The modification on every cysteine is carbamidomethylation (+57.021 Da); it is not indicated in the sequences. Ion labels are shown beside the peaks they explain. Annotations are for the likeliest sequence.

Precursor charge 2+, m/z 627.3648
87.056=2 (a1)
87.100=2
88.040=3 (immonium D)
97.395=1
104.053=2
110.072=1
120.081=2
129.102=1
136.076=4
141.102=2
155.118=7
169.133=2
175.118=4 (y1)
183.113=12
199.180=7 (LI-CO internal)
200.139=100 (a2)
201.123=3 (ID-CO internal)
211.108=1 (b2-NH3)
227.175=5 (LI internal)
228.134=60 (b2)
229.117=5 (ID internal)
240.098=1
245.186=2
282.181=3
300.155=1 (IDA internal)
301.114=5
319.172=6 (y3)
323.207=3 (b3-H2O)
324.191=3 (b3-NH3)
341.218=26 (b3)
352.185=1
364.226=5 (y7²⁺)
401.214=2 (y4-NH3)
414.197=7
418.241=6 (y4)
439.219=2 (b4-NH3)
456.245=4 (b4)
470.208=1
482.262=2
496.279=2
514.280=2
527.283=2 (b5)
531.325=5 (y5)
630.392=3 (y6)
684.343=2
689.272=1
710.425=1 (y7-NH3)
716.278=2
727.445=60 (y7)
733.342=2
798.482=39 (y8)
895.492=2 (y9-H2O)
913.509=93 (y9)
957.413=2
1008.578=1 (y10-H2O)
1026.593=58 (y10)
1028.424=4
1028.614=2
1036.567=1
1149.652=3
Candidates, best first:
* NLIDAPVIVGSR (very high, 99%)
Mods: none; Chemical formula: C55H96N16O17; Mass error: +0.9 ppm; Explained intensity: 86%; Bond coverage: 9 of 11; From protein: Dolichyl-diphosphooligosaccharide--protein glycosyltransferase 48 kDa subunit (NEZAVI_LOCUS7137, A0A9P0H8L3); Position in protein: 159-170; Protein's organism: Nezara viridula; Order not shown by the fragments: N1-L2, G10-S11

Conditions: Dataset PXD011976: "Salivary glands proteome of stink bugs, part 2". Sample species: Nezara viridula. The sample: material: salivary glands; sex and stage: mature female; extract: soluble protein extract, trypsin digest. The enzyme used for digestion was trypsin. Spectrometer: Q Exactive Plus.